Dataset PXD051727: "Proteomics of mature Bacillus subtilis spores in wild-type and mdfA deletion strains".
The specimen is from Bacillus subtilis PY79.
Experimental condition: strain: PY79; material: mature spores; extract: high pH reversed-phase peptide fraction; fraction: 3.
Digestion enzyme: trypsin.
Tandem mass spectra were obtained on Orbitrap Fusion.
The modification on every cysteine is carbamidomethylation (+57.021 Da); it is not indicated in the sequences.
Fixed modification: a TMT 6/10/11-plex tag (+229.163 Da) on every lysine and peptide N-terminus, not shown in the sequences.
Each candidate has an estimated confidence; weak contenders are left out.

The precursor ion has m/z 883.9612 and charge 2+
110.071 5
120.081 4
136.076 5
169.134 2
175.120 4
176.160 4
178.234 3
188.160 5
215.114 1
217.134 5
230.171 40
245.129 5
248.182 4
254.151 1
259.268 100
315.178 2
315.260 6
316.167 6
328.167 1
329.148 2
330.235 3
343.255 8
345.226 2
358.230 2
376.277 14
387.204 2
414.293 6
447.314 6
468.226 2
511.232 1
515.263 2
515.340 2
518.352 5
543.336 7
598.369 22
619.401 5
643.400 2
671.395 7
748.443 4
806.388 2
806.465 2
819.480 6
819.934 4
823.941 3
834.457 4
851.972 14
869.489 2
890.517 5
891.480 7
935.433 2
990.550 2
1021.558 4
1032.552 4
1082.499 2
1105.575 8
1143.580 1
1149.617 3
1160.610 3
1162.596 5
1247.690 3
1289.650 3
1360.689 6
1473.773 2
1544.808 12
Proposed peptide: LAEQYGVDGIM[Oxidation]IGR
ID confidence: 90%
Other candidates: n/a
Mass error: -8.9 ppm; Explained intensity: 41%; Stretches of unproven order: I10-M11, I12-G13
Peak assignments: 136.076 imm(Y), 175.120 y1, 215.114 y2-NH3, 230.171 intact tag, 315.260 a1, 343.255 b1, 345.226 y3, 414.293 b2, 515.340 a3, 543.336 b3, 598.369 y6-CH4SO, 643.400 a4, 671.395 b4, 806.465 a5, 834.457 b5, 851.972 parent-CH4SO(2+), 869.489 y9-CH4SO, 891.480 b6, 990.550 b7, 1032.552 y10-CH4SO, 1105.575 b8, 1160.610 y11-CH4SO, 1162.596 b9, 1289.650 y12-CH4SO, 1360.689 y13-CH4SO